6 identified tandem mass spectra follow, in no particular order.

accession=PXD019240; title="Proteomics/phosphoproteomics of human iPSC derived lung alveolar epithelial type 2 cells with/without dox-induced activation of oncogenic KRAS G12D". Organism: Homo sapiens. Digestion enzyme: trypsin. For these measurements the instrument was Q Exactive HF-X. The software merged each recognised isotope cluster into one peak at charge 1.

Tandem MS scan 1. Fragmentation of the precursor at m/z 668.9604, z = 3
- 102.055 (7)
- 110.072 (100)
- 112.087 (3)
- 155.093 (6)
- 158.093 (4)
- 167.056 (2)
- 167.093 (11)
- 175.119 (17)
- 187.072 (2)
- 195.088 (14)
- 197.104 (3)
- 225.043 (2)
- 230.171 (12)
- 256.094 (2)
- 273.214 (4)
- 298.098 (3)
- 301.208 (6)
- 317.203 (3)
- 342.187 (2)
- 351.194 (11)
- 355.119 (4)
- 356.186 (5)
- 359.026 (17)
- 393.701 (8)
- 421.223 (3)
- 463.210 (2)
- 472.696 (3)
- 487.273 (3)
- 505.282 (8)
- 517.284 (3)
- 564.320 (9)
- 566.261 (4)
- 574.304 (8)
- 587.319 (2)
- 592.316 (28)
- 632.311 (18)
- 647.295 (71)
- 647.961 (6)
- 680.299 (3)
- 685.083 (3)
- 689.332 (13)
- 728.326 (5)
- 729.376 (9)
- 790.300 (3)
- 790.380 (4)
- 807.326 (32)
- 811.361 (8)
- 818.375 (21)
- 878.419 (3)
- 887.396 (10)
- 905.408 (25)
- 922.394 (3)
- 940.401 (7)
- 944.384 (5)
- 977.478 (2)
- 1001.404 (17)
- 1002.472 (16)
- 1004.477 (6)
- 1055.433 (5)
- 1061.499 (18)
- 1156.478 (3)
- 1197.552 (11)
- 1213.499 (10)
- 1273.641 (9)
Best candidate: [TMT6plex]-ASEDGESVGHC[Carbamidomethyl]PSC[Carbamidomethyl]QR
Posterior probability: 99%
Alternative assignments: none
Chemical formula: C75[13C]4H126N25[15N]O31S2 | Species: Homo sapiens
Peaks accounted for: imm H at 110.072, y5 at 647.295, y6 at 807.326, b7 at 905.408, b6 at 818.375, b4 at 632.311, b9 at 1061.499, y1 at 175.119, y8 at 1001.404, int GH at 195.088, b5 at 689.332, whole tag at 230.171, int GH-28 at 167.093, b7-18 at 887.396, imm E at 102.055, b8 at 1004.477, b1 at 301.208, b12^2 at 728.326, y7 at 944.384, int GHC[Carbamidomethyl] at 355.119, y1-17 at 158.093, a1 at 273.214, a6 at 790.380, y6-17 at 790.300, imm R-17 at 112.087, b3 at 517.284, int HC[Carbamidomethyl] at 298.098, y7^2 at 472.696, y3 at 463.210, int GE at 187.072

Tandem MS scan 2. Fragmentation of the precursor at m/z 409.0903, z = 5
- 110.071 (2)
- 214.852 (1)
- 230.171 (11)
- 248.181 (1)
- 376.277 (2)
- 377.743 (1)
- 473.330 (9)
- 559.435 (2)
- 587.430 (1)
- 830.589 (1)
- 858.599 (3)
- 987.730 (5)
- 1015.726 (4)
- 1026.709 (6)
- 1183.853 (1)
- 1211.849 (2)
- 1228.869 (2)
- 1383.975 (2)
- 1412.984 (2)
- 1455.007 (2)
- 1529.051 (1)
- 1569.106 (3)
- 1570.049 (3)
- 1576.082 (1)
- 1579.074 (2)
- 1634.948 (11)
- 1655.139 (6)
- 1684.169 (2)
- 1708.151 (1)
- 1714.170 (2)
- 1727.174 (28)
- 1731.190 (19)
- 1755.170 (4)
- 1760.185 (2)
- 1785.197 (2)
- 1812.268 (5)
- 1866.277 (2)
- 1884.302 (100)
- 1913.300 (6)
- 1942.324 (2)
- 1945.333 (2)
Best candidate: [TMT6plex]-K[TMT6plex]AK[TMT6plex]PVK[TMT6plex]PK[TMT6plex]
Posterior probability: 90%
Alternative assignments: none
Chemical formula: C82[13C]20H178N17[15N]5O19 | Species: Homo sapiens
Peaks accounted for: whole tag at 230.171, y2 at 473.330, y5 at 1026.709, a3 at 987.730, b3 at 1015.726, b6 at 1569.106, a1 at 559.435, y1 at 376.277, y7 at 1455.007, y6 at 1383.975, b5 at 1211.849, a5 at 1183.853, y3 at 830.589, b1 at 587.430

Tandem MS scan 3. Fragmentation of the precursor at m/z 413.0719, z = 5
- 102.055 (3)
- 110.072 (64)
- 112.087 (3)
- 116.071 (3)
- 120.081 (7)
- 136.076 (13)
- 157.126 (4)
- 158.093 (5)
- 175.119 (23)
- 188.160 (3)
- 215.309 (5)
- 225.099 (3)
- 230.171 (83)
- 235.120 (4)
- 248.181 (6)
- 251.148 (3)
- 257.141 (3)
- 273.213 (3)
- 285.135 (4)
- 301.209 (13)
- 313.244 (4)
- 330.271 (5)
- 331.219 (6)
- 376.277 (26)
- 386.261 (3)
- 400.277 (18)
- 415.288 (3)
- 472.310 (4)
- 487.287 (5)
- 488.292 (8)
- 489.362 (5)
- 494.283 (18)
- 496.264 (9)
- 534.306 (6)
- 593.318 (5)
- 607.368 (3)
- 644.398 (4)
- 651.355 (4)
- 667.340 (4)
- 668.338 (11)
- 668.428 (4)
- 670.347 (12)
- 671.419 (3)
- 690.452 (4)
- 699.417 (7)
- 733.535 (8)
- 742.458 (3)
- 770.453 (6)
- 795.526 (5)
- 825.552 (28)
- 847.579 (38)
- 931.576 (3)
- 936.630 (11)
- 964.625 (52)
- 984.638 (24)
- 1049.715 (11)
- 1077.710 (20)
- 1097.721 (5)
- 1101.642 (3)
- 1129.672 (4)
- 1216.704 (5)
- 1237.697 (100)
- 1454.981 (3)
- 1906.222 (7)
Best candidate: [TMT6plex]-TYLK[TMT6plex]LHNK[TMT6plex]K[TMT6plex]
Posterior probability: 99%
Alternative assignments: none
Chemical formula: C85[13C]16H169N19[15N]4O21 | Species: Homo sapiens
Peaks accounted for: whole tag at 230.171, imm H at 110.072, b4 at 964.625, y3 at 847.579, y1 at 376.277, y4 at 984.638, b5 at 1077.710, b2 at 494.283, imm Y at 136.076, a4 at 936.630, a5 at 1049.715, y2 at 733.535, b1 at 331.219, y5 at 1097.721, b3 at 607.368, y6 at 1454.981

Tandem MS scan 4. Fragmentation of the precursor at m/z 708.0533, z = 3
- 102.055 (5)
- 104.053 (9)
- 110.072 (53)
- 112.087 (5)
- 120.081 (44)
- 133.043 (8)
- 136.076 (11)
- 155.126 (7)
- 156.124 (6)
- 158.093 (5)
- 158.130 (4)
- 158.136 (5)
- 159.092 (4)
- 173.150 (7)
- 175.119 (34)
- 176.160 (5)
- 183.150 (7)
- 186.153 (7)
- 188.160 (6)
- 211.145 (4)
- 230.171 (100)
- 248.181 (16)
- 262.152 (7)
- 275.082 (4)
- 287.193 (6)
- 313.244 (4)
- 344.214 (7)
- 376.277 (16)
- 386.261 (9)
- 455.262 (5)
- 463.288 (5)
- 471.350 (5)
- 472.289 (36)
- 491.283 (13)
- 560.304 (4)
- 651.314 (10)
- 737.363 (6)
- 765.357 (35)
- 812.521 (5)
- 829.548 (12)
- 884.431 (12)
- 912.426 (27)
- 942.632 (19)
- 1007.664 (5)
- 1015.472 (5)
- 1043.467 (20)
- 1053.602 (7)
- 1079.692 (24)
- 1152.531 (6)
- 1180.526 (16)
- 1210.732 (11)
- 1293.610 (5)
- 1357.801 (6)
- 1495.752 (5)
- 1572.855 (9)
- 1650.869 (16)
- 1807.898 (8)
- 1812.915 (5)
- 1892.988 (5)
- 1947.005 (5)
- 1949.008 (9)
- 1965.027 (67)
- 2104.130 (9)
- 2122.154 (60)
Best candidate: [TMT6plex]-GGFC[Carbamidomethyl]NFMHLK[TMT6plex]PISR
Posterior probability: 99%
Alternative assignments: none
Chemical formula: C90[13C]8H154N24[15N]2O22S2 | Species: Homo sapiens
Peaks accounted for: whole tag at 230.171, precursor at 2122.154, imm H at 110.072, imm F at 120.081, y4 at 472.289, b5 at 765.357, y1 at 175.119, b6 at 912.426, y7 at 1079.692, b7 at 1043.467, y6 at 942.632, b8 at 1180.526, b10 at 1650.869, b3 at 491.283, a6 at 884.431, y5 at 829.548, y8 at 1210.732, b4 at 651.314, imm M at 104.053, imm C(cam) at 133.043, b2 at 344.214, int PI-28 at 183.150, y2 at 262.152, y9 at 1357.801, a8 at 1152.531, b1 at 287.193, a5 at 737.363, y4-17 at 455.262, b9 at 1293.610, y5-17 at 812.521, imm R-17 at 112.087, int LK[TMT6plex] at 471.350, y1-17 at 158.093, a3 at 463.288, a7 at 1015.472, int C[Carbamidomethyl]N at 275.082, int PI at 211.145

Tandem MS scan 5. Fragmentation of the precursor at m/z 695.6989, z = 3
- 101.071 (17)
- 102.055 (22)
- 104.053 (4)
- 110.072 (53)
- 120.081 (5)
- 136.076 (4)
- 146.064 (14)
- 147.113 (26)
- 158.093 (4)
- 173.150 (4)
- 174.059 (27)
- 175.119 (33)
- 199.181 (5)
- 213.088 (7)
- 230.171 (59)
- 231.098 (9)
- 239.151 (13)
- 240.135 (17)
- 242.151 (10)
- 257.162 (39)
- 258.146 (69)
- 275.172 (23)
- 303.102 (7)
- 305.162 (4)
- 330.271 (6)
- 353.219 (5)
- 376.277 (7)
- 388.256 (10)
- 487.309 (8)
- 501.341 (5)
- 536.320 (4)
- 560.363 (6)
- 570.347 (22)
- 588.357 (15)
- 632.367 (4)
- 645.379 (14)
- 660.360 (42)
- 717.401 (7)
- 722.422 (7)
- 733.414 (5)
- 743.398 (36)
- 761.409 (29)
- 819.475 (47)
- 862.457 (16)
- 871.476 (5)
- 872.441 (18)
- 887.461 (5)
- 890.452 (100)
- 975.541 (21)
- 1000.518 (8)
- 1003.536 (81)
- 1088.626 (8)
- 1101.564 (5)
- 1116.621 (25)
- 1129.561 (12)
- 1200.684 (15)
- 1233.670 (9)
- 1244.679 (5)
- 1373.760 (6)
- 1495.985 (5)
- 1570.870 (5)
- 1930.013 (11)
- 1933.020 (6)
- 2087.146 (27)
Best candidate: [Acetyl]-TSK[TMT6plex]GPEEEHPSVTLFR
Posterior probability: 99%
Alternative assignments: none
Chemical formula: C89[13C]4H146N23[15N]O30 | Species: Homo sapiens
Peaks accounted for: whole tag at 230.171, imm H at 110.072, y7 at 819.475, y1 at 175.119, b3-18 at 570.347, imm E at 102.055, b3 at 588.357, b4 at 645.379, b8 at 1129.561, b2 at 231.098, b7 at 1000.518, y6 at 722.422, b2-18 at 213.088, a3 at 560.363, a8 at 1101.564, imm F at 120.081, b6 at 871.476, y1-17 at 158.093, y2-17 at 305.162, y4 at 536.320

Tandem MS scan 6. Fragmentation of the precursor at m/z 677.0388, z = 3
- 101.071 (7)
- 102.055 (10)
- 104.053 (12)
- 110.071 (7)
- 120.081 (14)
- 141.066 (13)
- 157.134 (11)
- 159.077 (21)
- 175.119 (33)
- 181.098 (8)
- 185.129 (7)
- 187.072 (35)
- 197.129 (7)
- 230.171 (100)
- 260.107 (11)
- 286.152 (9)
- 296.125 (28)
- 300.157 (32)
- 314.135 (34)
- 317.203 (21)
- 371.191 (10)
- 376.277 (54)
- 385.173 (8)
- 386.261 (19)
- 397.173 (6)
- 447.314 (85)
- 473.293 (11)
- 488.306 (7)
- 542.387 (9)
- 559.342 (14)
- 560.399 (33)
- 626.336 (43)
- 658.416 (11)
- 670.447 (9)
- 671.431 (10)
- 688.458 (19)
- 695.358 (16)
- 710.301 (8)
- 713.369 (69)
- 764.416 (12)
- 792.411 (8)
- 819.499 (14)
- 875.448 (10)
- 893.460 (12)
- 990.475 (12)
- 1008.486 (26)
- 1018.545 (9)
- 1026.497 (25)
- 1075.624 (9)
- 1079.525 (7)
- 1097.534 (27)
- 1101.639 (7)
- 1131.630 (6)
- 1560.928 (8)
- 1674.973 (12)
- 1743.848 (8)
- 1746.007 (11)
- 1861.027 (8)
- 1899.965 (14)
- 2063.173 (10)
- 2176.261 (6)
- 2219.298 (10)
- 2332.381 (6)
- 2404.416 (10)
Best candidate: [TMT6plex]-SPPDSPTDALMQLAK[TMT6plex]
Posterior probability: 99%
Alternative assignments: none
Chemical formula: C83[13C]8H151N19[15N]2O28S | Species: Homo sapiens
Peaks accounted for: whole tag at 230.171, y2 at 447.314, b5 at 713.369, y1 at 376.277, b4 at 626.336, int DA at 187.072, int PTD at 314.135, y3 at 560.399, int DAL at 300.157, int PTD-18 at 296.125, b9 at 1097.534, b8-18 at 1008.486, b8 at 1026.497, b1 at 317.203, int DA-28 at 159.077, a2 at 386.261, y4 at 688.458, b5-18 at 695.358, y5 at 819.499, b7-18 at 893.460, imm M at 104.053, int AL-28 at 157.134, int MQ at 260.107, y4-17 at 671.431, y3-18 at 542.387, y4-18 at 670.447, int PTDA at 385.173, b6-18 at 792.411, imm Q at 101.071, int AL at 185.129, b9-18 at 1079.525, int PPDS at 397.173